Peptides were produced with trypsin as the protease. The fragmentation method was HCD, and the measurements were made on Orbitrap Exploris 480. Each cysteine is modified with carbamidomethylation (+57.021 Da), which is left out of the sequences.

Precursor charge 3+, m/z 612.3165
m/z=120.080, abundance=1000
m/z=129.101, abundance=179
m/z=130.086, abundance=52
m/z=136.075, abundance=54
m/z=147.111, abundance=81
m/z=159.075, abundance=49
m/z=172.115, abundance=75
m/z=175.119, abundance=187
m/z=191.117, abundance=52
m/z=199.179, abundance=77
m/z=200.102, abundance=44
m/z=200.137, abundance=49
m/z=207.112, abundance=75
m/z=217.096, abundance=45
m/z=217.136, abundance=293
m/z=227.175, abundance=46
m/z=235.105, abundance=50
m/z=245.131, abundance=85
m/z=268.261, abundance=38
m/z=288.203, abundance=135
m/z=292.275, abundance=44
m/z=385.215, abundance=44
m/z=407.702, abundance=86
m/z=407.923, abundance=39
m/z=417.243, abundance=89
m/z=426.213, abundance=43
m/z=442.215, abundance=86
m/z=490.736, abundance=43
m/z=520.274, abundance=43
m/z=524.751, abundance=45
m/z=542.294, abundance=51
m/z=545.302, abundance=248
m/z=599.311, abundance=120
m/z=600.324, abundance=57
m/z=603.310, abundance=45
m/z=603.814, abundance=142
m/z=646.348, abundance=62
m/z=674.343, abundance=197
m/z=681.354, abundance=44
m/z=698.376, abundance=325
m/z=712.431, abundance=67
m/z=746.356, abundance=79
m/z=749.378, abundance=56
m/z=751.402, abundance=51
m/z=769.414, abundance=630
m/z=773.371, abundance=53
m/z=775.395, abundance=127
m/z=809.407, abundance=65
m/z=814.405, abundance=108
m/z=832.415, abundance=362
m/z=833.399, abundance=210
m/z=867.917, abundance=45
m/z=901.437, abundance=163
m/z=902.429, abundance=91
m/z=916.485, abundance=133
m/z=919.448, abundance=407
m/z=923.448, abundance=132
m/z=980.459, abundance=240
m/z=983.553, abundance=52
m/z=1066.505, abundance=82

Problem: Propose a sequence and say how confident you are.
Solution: KGQLDGVAFSGTEQELR
Match probability: 99%
Next best: nothing close

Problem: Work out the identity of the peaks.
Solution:
175.12	y1+
288.20	y2+
417.24	y3+
545.30	y4+
674.34	y5+
775.40	y6+
832.42	y7+
919.45	y8+
1066.51	y9+
542.29	b5+
599.31	b6+
698.38	b7+
769.41	b8+
385.22	b8++
916.49	b9+
814.41	y7-H2O+
407.70	y7-H2O++
901.44	y8-H2O+
902.43	y8-NH3+
524.75	y9-H2O++
681.35	b7-NH3+
751.40	b8-H2O+
159.08	internal GT
207.11	internal FS-CO
217.10	internal FS-H2O
235.11	internal FS
120.08	Imm-F

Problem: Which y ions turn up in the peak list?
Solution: y1, y2, y3, y4, y5, y6, y7, y8 and y9.

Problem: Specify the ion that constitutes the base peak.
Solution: m/z 120.080, ion Imm-F, the immonium ion of phenylalanine.